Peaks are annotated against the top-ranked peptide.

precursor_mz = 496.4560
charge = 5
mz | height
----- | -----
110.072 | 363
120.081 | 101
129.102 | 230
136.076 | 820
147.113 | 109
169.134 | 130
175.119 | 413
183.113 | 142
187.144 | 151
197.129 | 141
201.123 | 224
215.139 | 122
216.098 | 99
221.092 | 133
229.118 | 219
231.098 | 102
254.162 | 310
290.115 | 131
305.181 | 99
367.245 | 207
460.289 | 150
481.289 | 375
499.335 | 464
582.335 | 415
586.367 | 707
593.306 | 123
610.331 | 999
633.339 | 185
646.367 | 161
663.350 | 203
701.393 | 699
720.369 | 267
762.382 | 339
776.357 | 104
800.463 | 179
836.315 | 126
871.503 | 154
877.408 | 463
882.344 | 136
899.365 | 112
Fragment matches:
- 175.12: y1 +R
- 499.34: y4 +PVK
- 586.37: y5 +S
- 701.39: y6 +D
- 800.46: y7 +V
- 871.50: y8 +A
- 663.35: y12++
- 254.16: b2 +RP
- 367.25: b3 +L
- 481.29: b4 +N
- 610.33: b5 +E
- 593.31: b5-NH3
- 582.34: a5
- 169.13: int. PV-CO
- 197.13: int. PV
- 201.12: int. EV-CO
- 216.10: int. NT
- 229.12: int. EV
- 290.12: int. AM(ox)A
- 110.07: imm(H)
Likeliest peptide: RPLNEVNTNDHVAM(ox)AVDSPVKR
Posterior probability: 0.99
Competing matches: none close
Modified residues: oxidation on M14; Monoisotopic mass: 2477.2445 Da; Backbone bonds with an ion: 11 of 21; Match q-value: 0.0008; Observed mass: 2477.244 Da; Residues the ladder does not order: R1-P2, V6-D10, H11-M14, P19-K21

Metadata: The study covers Spodoptera frugiperda and Trichoplusia ni. Sample conditions: strain: Sf21; material: cells; extract: tryptic peptides, high pH reversed-phase prefractionated; method: MaxQuant Andromeda peak list, HCD FTMS. Digestion: trypsin. Where isotope peaks gave a fragment's charge, it was converted to its singly charged m/z.